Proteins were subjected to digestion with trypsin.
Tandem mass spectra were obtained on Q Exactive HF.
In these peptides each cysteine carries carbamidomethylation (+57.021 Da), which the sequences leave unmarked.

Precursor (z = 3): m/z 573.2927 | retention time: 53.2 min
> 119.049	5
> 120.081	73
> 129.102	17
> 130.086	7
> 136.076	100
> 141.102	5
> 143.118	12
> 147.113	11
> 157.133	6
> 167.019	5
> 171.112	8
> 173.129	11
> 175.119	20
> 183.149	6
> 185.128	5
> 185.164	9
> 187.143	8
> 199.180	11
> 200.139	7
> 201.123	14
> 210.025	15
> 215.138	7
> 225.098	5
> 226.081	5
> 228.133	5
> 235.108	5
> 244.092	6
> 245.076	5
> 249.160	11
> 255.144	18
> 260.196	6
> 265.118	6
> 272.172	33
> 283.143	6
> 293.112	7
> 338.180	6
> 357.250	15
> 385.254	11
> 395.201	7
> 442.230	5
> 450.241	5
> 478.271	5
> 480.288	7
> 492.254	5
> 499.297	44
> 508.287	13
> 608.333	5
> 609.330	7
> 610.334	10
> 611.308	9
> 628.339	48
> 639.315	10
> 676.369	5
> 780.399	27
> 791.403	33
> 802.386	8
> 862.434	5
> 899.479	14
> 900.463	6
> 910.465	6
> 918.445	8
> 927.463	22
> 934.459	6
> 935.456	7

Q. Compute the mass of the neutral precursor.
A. A neutral mass of 1716.856 Da follows from (m/z − 1.00728) × 3.

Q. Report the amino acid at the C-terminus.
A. R, that is, arginine.

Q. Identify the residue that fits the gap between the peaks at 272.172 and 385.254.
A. Observed difference: 113.082. Matching residue: leucine or isoleucine (L/I). Residue mass: 113.084.

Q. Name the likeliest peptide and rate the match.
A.
* GISHITGGGFYENIPR | 0.99

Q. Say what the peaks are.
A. {"Y immonium": 136.076, "F immonium": 120.081, "y5": 628.339, "y4": 499.297, "y2": 272.172, "y6": 791.403, "b9": 780.399, "b10": 927.463, "y1": 175.119, "y2-NH3": 255.144, "int IS": 201.123, "b5": 508.287, "a2": 143.118, "int IS-CO": 173.129, "y3": 385.254, "y5-H2O": 610.334, "y5-NH3": 611.308, "b2": 171.112, "int IT-CO": 187.143, "b4": 395.201, "int NI-CO": 200.139, "int YE": 293.112, "b6": 609.330, "int IT": 215.138, "a5": 480.288, "int YE-CO": 265.118, "int EN": 244.092, "int ISH": 338.180, "int EN-H2O": 226.081, "int NI": 228.133, "int SH": 225.098}

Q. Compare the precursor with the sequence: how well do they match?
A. The deviation from the calculated m/z of 573.2934 is -1.2 ppm.

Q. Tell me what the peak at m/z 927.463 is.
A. The peak at m/z 927.463 is the ion b10, which here means the first 10 residues (GISHITGGGF), charge 1+.